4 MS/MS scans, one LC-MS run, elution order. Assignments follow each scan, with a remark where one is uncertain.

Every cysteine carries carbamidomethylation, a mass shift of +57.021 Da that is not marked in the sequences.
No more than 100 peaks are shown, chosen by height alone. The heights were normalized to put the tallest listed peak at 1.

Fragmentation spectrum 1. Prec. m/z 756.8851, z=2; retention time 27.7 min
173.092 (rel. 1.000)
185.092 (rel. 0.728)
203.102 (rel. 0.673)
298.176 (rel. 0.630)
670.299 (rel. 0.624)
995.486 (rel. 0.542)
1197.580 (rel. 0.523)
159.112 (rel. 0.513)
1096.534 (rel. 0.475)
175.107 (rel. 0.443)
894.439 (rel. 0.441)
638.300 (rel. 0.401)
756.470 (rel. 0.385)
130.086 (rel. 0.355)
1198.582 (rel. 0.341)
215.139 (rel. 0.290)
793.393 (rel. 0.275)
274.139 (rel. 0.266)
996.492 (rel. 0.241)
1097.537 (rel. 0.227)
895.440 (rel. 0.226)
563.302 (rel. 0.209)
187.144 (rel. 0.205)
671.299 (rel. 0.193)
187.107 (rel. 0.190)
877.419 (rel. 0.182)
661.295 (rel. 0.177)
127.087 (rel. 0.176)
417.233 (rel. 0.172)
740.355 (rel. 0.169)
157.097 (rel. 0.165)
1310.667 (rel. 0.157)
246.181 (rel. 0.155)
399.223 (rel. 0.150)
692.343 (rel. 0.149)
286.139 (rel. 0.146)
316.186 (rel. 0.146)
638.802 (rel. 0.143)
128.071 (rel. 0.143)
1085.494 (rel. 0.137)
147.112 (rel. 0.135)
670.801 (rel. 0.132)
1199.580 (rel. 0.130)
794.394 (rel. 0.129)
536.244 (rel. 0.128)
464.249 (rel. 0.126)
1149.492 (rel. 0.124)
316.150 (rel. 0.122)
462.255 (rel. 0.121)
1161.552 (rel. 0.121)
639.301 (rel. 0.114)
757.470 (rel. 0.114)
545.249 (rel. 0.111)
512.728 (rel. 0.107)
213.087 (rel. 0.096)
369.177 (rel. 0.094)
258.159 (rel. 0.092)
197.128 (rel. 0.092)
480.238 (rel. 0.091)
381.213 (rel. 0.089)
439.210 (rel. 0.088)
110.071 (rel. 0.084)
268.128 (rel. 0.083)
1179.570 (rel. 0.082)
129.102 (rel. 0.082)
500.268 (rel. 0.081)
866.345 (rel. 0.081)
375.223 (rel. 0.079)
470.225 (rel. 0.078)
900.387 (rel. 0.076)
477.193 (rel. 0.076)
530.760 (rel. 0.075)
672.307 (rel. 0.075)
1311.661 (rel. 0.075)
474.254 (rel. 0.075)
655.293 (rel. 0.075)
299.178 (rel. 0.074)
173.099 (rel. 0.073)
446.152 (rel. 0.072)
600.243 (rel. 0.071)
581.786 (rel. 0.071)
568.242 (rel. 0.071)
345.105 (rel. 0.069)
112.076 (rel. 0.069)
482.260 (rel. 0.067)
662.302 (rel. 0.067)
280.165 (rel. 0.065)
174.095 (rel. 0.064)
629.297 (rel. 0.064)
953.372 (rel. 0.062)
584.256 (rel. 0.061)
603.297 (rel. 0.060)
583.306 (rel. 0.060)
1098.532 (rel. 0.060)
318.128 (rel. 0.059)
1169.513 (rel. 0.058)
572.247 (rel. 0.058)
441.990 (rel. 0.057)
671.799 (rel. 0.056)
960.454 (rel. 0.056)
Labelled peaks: {"147.112": "y1", "246.181": "y2", "375.223": "y3", "462.255": "y4", "563.302": "y5", "692.343": "y6", "793.393": "y7", "894.439": "y8", "995.486": "y9", "1096.534": "y10", "1197.580": "y11", "1310.667": "y12", "203.102": "b2", "316.186": "b3", "417.233": "b4", "129.102": "y1-H2O", "130.086": "y1-NH3", "877.419": "y8-NH3", "439.210": "y8-NH3++", "1179.570": "y11-H2O", "185.092": "b2-H2O", "298.176": "b3-H2O", "399.223": "b4-H2O", "500.268": "b5-H2O", "175.107": "a2", "187.144": "int TI-CO", "197.128": "int TI-H2O", "215.139": "int TI", "316.150": "int SEV", "318.128": "int ETS", "299.178": "b3-H2O 13C", "794.394": "y7 13C", "895.440": "y8 13C", "996.492": "y9 13C", "1097.537": "y10 13C", "1098.532": "y10 13C2", "1198.582": "y11 13C", "1199.580": "y11 13C2", "1311.661": "y12 13C"}
Matches:
  TTITTTTTETSEVK (0.75)

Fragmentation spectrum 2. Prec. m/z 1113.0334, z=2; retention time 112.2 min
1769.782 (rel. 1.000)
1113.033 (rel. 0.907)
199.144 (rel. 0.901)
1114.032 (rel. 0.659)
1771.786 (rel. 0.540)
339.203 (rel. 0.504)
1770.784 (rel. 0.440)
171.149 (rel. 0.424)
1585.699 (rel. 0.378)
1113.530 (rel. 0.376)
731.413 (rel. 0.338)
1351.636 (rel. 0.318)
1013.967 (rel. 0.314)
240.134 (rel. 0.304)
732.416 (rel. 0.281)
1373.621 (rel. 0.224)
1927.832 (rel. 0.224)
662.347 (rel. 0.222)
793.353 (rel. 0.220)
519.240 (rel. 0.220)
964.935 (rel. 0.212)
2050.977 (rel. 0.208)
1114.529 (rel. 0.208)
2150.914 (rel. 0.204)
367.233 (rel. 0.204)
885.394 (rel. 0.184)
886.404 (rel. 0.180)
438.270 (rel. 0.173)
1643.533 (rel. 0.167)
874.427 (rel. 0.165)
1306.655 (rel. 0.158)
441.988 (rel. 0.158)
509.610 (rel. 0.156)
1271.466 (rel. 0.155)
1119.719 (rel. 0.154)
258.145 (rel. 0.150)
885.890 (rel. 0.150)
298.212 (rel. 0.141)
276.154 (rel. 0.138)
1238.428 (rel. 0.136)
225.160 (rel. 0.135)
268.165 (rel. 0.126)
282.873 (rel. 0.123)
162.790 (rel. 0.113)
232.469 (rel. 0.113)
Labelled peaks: {"276.154": "y2", "519.240": "y4", "1351.636": "y12", "1585.699": "y14", "793.353": "y14++", "1769.782": "y16", "885.394": "y16++", "1013.967": "y19++", "199.144": "b2", "298.212": "b3", "874.427": "b9", "258.145": "y2-H2O", "367.233": "b4-H2O", "438.270": "b5-H2O", "171.149": "a2", "1113.033": "parent++", "885.890": "y16++ 13C", "1113.530": "parent++ 13C", "1114.032": "parent++ 13C2", "1114.529": "parent++ 13C3", "1770.784": "y16 13C", "1771.786": "y16 13C2"}
Matches:
  VVVSAPSPDAPMFVMGVNEEK and a sodium ion in place of a proton (+21.982 Da), position not fixed by the fragments (0.40)

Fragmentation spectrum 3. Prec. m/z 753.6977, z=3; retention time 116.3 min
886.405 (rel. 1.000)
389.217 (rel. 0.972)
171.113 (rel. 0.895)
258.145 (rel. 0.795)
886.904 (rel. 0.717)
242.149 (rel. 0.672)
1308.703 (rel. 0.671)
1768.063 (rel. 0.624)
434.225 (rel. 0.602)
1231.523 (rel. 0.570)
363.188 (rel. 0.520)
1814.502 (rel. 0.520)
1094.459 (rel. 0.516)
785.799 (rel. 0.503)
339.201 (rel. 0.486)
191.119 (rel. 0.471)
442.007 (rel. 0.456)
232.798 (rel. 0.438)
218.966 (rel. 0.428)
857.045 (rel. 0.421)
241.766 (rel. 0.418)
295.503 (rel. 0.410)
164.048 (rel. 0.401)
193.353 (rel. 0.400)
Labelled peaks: {"363.188": "y3", "434.225": "y4", "1094.459": "y10", "1231.523": "y11", "886.405": "y16++", "171.113": "b2", "242.149": "b3", "389.217": "b4", "258.145": "y2-H2O", "886.904": "y16++ 13C"}
Matches:
  AVAFVPISGWHGDN[Deamidated]MLEASEK (0.80)

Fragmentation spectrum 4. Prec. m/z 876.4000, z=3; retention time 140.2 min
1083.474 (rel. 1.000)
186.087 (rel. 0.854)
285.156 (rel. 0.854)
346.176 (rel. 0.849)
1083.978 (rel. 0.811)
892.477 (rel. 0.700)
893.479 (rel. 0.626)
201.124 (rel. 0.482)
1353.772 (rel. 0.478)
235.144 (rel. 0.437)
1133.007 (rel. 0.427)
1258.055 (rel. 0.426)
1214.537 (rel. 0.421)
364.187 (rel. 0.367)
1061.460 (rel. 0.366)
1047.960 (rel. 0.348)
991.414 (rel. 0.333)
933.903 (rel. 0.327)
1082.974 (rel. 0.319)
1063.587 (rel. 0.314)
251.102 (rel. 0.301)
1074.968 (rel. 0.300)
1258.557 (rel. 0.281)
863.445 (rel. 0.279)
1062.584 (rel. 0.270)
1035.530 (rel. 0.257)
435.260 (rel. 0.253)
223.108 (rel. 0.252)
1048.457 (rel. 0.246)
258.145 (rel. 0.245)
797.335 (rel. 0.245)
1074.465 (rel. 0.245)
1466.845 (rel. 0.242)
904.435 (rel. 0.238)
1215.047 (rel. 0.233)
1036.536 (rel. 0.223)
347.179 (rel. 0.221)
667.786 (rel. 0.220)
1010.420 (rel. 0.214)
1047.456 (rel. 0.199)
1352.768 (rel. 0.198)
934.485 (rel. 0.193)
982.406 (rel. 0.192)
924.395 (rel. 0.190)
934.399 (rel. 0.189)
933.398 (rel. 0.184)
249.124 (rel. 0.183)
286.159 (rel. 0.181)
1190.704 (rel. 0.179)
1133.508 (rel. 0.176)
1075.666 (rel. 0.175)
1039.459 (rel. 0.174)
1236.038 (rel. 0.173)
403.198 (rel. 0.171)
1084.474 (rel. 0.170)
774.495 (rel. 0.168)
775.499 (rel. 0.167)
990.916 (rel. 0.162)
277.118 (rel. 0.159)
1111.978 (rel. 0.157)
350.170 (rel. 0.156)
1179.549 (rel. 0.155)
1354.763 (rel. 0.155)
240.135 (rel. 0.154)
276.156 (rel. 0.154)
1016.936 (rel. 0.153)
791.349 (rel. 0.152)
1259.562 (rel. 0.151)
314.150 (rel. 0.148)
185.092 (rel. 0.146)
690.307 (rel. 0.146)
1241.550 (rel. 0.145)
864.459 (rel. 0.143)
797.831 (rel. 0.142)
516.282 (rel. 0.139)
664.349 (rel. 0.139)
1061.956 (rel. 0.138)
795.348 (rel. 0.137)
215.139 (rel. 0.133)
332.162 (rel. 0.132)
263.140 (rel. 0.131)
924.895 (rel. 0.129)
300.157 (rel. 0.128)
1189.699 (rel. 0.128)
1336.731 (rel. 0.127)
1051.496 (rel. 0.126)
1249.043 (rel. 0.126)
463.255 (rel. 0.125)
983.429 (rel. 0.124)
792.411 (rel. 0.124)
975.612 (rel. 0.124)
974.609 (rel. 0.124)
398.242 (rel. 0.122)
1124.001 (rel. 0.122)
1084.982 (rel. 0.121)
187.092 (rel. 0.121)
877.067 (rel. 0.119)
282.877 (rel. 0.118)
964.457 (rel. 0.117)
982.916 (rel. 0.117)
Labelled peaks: {"276.156": "y2", "664.349": "y6", "792.411": "y7", "863.445": "y8", "934.485": "y9", "1035.530": "y10", "795.348": "y14++", "933.398": "y16++", "990.916": "y17++", "1047.456": "y18++", "1082.974": "y19++", "201.124": "b2", "364.187": "b3", "463.255": "b4", "258.145": "y2-H2O", "924.395": "y16-H2O++", "982.406": "y17-NH3++", "1074.465": "y19-NH3++", "1124.001": "y20-NH3++", "1249.043": "y22-NH3++", "346.176": "b3-H2O", "516.282": "b5-H2O", "435.260": "a4", "300.157": "int ALD", "332.162": "int SYV-H2O", "350.170": "int SYV", "347.179": "b3-H2O 13C", "924.895": "y16-H2O++ 13C", "933.903": "y16++ 13C", "934.399": "y16++ 13C2", "982.916": "y17-NH3++ 13C", "991.414": "y17++ 13C", "1036.536": "y10 13C", "1047.960": "y18++ 13C", "1048.457": "y18++ 13C2", "1074.968": "y19-NH3++ 13C"}
Matches:
  LSYVALDFEQEMQTAAQSSTLEK + a calcium ion in place of two protons (+37.947 Da) (site open) (0.90)

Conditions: The sample analysed here came from Sparus aurata. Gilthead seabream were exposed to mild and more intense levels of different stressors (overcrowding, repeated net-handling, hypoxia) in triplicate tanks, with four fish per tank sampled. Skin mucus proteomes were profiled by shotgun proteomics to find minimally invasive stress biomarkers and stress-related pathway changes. Conditions of this sample: material: skin mucus; treatment: hypoxia. The peptides come from proteins digested with trypsin. The spectra were recorded on Q Exactive.